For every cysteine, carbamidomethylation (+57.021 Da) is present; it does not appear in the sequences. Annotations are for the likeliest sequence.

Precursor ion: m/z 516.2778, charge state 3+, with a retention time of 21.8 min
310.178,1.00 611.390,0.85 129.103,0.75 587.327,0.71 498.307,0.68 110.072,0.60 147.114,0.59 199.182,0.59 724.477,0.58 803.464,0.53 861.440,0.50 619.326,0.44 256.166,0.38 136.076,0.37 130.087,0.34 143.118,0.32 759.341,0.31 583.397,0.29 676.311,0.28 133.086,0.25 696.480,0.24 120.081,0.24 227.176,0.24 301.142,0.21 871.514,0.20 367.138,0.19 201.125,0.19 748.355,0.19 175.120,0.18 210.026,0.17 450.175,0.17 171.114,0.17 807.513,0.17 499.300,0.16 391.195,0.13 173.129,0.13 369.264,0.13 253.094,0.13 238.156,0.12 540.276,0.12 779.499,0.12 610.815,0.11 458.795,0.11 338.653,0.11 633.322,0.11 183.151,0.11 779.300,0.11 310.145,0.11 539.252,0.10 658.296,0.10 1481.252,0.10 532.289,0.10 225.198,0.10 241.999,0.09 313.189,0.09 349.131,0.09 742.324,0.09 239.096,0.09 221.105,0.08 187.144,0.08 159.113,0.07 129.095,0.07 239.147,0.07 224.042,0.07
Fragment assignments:
- 110.072: H immonium
- 129.103: y1-H2O
- 130.087: y1-NH3
- 136.076: Y immonium
- 147.114: y1
- 199.182: LL-CO internal
- 227.176: LL internal
- 310.178: y2
- 367.138: HND internal
- 369.264: b3
- 498.307: b4
- 539.252: y4
- 583.397: a5
- 610.815: b10-NH3^2
- 611.390: b5
- 619.326: b10^2
- 658.296: y5-H2O
- 676.311: y5
- 696.480: a6
- 724.477: b6
- 807.513: b7-CH4SO
- 871.514: b7
Interpretation: RLVELLM(ox)HNDYK
Conf.: near certain
Mods: oxidation on M7 | Mass error: +9.2 ppm | Matched intensity: 55% | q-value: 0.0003

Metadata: Protein digestion was performed with trypsin. The mass spectrometer was Q Exactive.